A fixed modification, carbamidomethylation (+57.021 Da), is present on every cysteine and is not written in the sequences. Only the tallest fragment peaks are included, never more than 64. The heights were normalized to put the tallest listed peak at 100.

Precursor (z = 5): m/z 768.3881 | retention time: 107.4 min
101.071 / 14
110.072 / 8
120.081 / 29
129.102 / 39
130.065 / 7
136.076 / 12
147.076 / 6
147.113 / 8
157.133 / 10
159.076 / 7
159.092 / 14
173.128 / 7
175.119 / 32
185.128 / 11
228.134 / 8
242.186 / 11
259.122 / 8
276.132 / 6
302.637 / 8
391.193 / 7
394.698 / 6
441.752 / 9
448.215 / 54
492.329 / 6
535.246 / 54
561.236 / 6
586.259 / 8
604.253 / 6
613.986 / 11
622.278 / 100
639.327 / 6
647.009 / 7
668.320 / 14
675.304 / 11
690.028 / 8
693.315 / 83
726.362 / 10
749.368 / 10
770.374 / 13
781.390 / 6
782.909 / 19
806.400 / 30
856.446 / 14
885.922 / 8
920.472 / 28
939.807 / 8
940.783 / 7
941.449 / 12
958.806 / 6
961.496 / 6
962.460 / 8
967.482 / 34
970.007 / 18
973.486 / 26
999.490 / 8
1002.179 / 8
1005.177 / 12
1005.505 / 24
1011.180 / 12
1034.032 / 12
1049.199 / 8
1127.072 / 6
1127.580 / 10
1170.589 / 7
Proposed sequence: LKLHSFESHKDEIFQVQWSPHNETILASSGTDR via the M+1 peak
How sure: 0.90
Alternative assignments: none
Modifications: none; Elemental formula: C170H258N48O54; Bonds covered: 18 of 32; Protein: Histone-binding protein RBBP4 (RBBP4, Q09028); Protein positions: 308-340; Taxon: Homo sapiens; Residues whose order the peaks leave open: L1-K2, L3-H4, S5-E12, P20-T24, T31-D32
Ion assignments:
ion	m/z
immonium Q	101.071
immonium H	110.072
immonium F	120.081
int. LA-CO	157.133
int. AS	159.076
immonium W	159.092
y(1)	175.119
int. LA	185.128
int. QV	228.134
b(2)	242.186
y(5)-H2O++	259.122
int. FQ	276.132
y(6)-H2O++	302.637
y(3)	391.193
y(8)-H2O++	394.698
y(4)	448.215
b(4)	492.329
y(5)	535.246
b(15)+++	613.986
y(6)	622.278
b(16)+++	647.009
y(7)-H2O	675.304
y(7)	693.315
b(12)++	726.362
y(14)++	749.368
b(13)++	782.909
y(8)	806.400
b(14)++	856.446
y(16)++	885.922
b(15)++	920.472
b(16)-NH3++	961.496
b(16)++	970.007
b(24)+++	973.486
y(18)++	999.490
b(25)+++	1011.180
b(17)++	1034.032
b(18)++	1127.072
b(18)++ isotope	1127.580
b(19)++	1170.589

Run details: The sample is from Homo sapiens. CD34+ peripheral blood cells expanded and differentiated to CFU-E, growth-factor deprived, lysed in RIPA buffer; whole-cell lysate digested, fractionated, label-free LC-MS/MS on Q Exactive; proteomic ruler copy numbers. Experimental condition: strain: primary erythroid progenitor (CFU-E) cells; material: whole cell lysate; clinical group: healthy donor; treatment: unstimulated, growth factor deprived; method: label-free LC-MS/MS, Q Exactive. The peptides come from proteins digested with trypsin. The fragments were produced by HCD.